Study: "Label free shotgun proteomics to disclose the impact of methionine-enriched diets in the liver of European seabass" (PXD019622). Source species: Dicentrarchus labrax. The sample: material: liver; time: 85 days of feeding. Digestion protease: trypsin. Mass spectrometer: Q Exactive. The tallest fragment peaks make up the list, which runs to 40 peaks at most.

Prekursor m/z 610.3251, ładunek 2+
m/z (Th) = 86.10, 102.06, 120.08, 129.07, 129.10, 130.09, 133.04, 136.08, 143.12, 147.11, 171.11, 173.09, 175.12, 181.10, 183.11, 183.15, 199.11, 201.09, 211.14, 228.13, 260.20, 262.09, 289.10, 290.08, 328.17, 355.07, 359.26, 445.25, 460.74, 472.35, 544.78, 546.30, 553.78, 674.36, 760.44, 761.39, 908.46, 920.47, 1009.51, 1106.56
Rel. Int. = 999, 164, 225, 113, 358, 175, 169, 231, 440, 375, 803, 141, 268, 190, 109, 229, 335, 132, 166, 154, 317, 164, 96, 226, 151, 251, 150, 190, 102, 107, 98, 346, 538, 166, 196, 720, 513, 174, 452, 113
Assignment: IPTFSQTGNVR
Assignment confidence: 0.99
Modified residues: none; Theoretical neutral mass: 1218.6357 Da; Matched intensity: 54%; Backbone bonds with an ion: 6 of 10; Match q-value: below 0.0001; From protein: Lysosome membrane protein 2 (scarb2c, A0A8C4HK37); Residues: 397-407; Taxon: Dicentrarchus labrax; Measured neutral mass: 1218.636 Da; Order not shown by the fragments: S5-T7, G8-V10
Ion assignments: 86.10 is imm(L/I) | 171.11 is int(PT-28) | 761.39 is y7 | 553.78 is y10^2 | 908.46 is y8 | 1009.51 is y9 | 199.11 is int(PT) | 175.12 is y1 | 183.15 is a2 | 120.08 is imm(F) | 181.10 is int(PT-18) | 445.25 is y4 | 211.14 is b2 | 1106.56 is y10 | 544.78 is y10-18^2